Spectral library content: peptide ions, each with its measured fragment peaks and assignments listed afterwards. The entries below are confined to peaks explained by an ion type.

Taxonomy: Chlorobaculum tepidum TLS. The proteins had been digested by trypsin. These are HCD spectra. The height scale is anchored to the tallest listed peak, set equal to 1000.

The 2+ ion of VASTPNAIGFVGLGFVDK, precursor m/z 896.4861
184.107|46 [PN-CO internal]
212.103|346 [PN internal]
240.134|260 [b3-H2O]
258.145|123 [b3]
262.139|198 [y2]
283.140|758 [PNA internal]
304.167|58 [GFV internal]
341.181|120 [b4-H2O]
361.186|59 [GFVG internal]
361.208|112 [y3]
375.204|58 [GLGF internal]
396.224|170 [PNAI internal]
453.247|61 [PNAIG internal]
508.275|87 [y4]
565.298|240 [y5]
717.395|79 [y14++]
735.403|669 [y7]
834.472|325 [y8]
981.541|147 [y9]
1038.561|1000 [y10]
1151.643|334 [y11]
1222.680|279 [y12]
1336.729|120 [y13]
1416.750|74 [y14-NH3]
1433.776|595 [y14]
1534.835|59 [y15]
How sure: 99%

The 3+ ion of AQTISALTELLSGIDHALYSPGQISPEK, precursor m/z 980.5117
183.076|713 [b2-NH3]
185.092|128 [SP internal]
185.127|113 [AL internal]
186.087|110 [GQ internal]
187.144|538 [TI-CO internal]
197.128|315 [TI-H2O internal]
199.107|144 [PE-CO internal]
200.103|942 [b2]
201.124|193 [IS internal]
212.103|224 [QT-H2O internal]
215.139|272 [TI internal]
227.102|347 [PE internal]
229.119|138 [ID internal]
230.113|142 [QT internal]
231.098|221 [TE internal]
254.150|141 [ISA-H2O internal]
258.145|325 [y2-H2O]
272.160|156 [ISA internal]
276.155|136 [y2]
283.140|975 [b3-H2O]
284.124|210 [b3-NH3]
298.177|130 [ISP internal]
301.150|822 [b3]
314.134|167 [SPE internal]
326.171|279 [LTE-H2O internal]
344.179|160 [LTE internal]
355.197|335 [y3-H2O]
370.172|157 [SPGQ internal]
373.209|1000 [y3]
396.225|269 [b4-H2O]
442.228|143 [y4-H2O]
460.240|834 [y4]
483.257|201 [b5-H2O]
484.240|188 [b5-NH3]
573.327|241 [y5]
855.457|909 [y8]
942.488|564 [y9]
1105.545|173 [y10]
1218.636|262 [y11]
1289.683|200 [y12]
1426.736|217 [y13]
1427.734|227 [y13 iso1]
1541.752|271 [y14]
1798.895|283 [y17]
How sure: 90%

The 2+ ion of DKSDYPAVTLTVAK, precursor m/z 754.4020
218.150|269 [y2]
226.118|373 [b2-H2O]
244.129|297 [b2]
268.166|124 [PAV internal]
313.151|143 [b3-H2O]
317.218|139 [y3]
331.160|156 [b3]
369.213|134 [PAVT internal]
418.267|152 [y4]
446.188|248 [b4]
482.298|97 [PAVTL internal]
531.349|93 [y5]
581.260|130 [a5]
583.345|89 [PAVTLT internal]
591.240|94 [b5-H2O]
609.251|203 [b5]
632.398|206 [y6]
731.464|116 [y7]
802.500|127 [y8]
876.411|91 [b8]
899.556|1000 [y9]
959.450|76 [b9-H2O]
1062.620|179 [y10]
1177.646|152 [y11]
1264.681|338 [y12]
How sure: 99%

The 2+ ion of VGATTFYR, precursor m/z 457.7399
228.134|61 [b3]
321.156|142 [y2-NH3]
338.182|81 [y2]
468.223|58 [y3-NH3]
485.250|144 [y3]
586.299|271 [y4]
687.345|301 [y5]
758.382|243 [y6]
797.390|106 [y7-H2O]
798.381|63 [y7-NH3]
815.405|1000 [y7]
How sure: 99%